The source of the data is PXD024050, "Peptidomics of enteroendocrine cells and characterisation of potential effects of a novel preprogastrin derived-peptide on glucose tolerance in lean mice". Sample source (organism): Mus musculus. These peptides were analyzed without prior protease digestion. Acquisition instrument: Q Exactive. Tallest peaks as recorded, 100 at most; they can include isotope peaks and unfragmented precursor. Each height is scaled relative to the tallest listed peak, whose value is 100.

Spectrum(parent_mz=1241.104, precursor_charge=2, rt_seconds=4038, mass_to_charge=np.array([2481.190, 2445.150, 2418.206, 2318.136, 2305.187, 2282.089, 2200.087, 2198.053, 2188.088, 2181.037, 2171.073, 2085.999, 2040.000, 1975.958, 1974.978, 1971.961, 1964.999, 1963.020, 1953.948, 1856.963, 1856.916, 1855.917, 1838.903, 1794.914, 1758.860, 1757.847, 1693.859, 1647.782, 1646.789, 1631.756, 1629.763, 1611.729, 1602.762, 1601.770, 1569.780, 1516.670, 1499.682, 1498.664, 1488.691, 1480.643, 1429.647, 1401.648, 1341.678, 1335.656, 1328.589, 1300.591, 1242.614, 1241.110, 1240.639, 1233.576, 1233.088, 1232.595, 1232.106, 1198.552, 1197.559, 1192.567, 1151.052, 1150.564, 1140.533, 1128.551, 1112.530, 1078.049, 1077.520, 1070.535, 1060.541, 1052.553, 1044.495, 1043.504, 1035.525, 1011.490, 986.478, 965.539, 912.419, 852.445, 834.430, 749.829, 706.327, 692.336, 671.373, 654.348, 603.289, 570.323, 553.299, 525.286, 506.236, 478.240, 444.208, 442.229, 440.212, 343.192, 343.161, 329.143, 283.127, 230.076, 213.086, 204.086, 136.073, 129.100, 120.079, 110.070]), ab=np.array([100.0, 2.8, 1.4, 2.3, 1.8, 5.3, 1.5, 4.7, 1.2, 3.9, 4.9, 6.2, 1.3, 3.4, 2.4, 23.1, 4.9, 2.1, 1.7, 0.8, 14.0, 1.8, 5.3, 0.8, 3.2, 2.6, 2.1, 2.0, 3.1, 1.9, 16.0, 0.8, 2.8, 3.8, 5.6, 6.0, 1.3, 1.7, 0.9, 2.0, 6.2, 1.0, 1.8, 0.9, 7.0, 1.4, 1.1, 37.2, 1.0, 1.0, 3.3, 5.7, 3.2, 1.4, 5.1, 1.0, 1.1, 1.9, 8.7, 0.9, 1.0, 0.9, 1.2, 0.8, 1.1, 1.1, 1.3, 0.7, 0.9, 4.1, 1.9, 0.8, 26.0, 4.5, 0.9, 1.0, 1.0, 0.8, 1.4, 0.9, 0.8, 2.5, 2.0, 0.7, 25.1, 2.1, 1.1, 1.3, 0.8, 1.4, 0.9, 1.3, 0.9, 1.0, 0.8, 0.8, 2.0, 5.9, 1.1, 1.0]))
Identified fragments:
2481.19 prec+
1241.11 prec++
912.42 b8+
506.24 b4+
1971.96 b18+
1629.76 b15+
1856.92 b17+
1140.53 b10+
1328.59 b12+
1429.65 b13+
2086.00 b19+
1516.67 b14+
1232.60 prec-NH3++
1569.78 y14+
1838.90 b17-H2O+
2282.09 b21-H2O+
1197.56 b11+
2171.07 y20-H2O+
852.45 y7+
1011.49 b9+
2181.04 b20-H2O+
1601.77 a15+
1975.96 y18+
1233.09 prec-NH3++ iso1
1758.86 b16+ iso1
1232.11 prec-H2O++
1602.76 a15+ iso1
1757.85 b16+
478.24 a4+
136.07 imm. Y
1150.56 b21++
986.48 b18++
1341.68 y12+
1953.95 b18-H2O+
1498.66 b14-H2O+
1300.59 a12+
329.14 int. VDN
442.23 int. VDNL
1052.55 y9+
444.21 int. DNLT
1401.65 a13+
230.08 int. DN
749.83 b14-H2O++
1112.53 a10+
834.43 y7-H2O+
1035.53 y9-NH3+
283.13 y2+
343.16 int. DNL
1611.73 b15-H2O+
965.54 y8+
213.09 int. PD
603.29 b5+
1043.50 b19++
Likeliest peptide: [Acetyl]-SYGRPPPDVEGMTSLKVDNLTY 99%
Modified residues: acetylation on the N-terminus; Share of listed intensity explained: 83%; Backbone bonds with an ion: 16 of 21; Organism: Mus musculus; Residues whose order the peaks leave open: S1-R4, P6-D8